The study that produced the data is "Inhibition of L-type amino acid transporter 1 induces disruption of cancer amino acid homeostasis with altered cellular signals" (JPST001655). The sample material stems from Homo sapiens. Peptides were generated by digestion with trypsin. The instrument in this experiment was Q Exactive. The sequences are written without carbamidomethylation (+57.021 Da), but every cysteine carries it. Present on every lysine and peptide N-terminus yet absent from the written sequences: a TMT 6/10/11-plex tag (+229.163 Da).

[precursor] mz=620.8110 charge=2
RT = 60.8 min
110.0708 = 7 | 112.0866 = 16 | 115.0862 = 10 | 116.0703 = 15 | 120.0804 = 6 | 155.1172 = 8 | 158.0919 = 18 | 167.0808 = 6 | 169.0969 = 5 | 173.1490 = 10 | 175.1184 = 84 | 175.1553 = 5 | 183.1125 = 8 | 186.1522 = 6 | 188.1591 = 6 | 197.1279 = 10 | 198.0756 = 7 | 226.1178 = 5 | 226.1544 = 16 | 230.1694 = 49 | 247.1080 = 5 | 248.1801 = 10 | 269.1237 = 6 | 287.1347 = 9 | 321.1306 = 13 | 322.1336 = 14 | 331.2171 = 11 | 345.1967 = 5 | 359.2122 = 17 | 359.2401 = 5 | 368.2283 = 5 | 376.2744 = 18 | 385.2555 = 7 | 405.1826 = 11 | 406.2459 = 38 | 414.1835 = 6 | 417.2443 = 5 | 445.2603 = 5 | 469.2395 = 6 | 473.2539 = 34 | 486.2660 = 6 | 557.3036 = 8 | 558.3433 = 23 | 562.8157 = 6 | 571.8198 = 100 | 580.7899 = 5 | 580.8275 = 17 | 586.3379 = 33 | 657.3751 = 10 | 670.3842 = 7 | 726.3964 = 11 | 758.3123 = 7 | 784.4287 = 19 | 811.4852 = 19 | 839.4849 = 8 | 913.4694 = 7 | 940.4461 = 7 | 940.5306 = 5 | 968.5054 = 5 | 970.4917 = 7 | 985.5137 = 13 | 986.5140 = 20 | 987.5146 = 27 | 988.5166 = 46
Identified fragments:
m/z 571.8198: parent-H3PO4++
m/z 175.1184: y1
m/z 230.1694: whole tag
m/z 473.2539: b2
m/z 586.3379: b3
m/z 558.3433: a3
m/z 784.4287: y7-H3PO4
m/z 158.0919: y1-NH3
m/z 359.2122: b1
m/z 112.0866: imm(R-NH3)
m/z 726.3964: b5-H3PO4
m/z 331.2171: a1
m/z 657.3751: b4
m/z 287.1347: y2-NH3
m/z 839.4849: b6-H3PO4
m/z 557.3036: y5-H3PO4
m/z 670.3842: y6-H3PO4
m/z 486.2660: y4-H3PO4
m/z 417.2443: y3
m/z 445.2603: a2
Proposed peptide: ENLAS[Phospho]LER, probability 99%
PTMs: phosphorylation on S5; Molecular formula: C46[13C]4H87N13[15N]O20P; Mass error: +0.9 ppm; Intensity explained: 50%; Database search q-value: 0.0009; Protein: MORF4 family associated protein 1 like 2 (MRFAP1L2, B2RBV5); Location: 29-36; Taxon: Homo sapiens; Order taken from the database: L6-E7